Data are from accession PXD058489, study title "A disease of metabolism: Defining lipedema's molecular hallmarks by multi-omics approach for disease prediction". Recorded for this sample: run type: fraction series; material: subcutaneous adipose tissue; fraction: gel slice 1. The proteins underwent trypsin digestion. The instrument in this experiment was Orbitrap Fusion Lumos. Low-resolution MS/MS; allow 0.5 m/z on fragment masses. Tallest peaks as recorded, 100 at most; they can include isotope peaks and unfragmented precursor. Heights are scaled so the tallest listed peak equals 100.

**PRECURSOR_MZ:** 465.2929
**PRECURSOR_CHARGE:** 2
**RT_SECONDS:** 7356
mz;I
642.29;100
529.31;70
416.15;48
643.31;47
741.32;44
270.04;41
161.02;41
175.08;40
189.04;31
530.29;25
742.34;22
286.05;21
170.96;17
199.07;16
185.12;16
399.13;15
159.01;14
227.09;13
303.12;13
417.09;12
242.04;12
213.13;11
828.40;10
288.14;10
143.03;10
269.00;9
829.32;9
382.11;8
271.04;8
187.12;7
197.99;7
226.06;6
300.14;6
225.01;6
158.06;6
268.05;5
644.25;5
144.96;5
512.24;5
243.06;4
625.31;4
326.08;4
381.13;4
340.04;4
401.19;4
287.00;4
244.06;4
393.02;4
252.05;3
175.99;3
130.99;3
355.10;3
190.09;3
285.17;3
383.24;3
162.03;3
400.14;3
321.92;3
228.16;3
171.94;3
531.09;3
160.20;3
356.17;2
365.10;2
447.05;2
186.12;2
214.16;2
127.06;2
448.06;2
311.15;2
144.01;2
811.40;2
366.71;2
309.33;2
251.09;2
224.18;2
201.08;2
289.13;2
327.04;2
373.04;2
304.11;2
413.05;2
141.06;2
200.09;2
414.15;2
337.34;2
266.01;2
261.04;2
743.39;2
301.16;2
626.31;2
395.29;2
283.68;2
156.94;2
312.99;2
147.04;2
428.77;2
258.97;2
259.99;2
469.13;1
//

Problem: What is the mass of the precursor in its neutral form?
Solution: By the relation M = (m/z − 1.00728) × 2, M is 928.571 Da.

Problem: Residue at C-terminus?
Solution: Residue: arginine (R).

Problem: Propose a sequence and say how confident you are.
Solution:
#1 ADITKLIR (prob. 95%)

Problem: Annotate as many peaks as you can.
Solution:
642.29 → b6
529.31 → y4
643.31 → b6 13C
175.08 → y1
530.29 → y4 13C
159.01 → a2
288.14 → y2
187.12 → b2
300.14 → b3
158.06 → y1-NH3
625.31 → b6-NH3
626.31 → b6-NH3 13C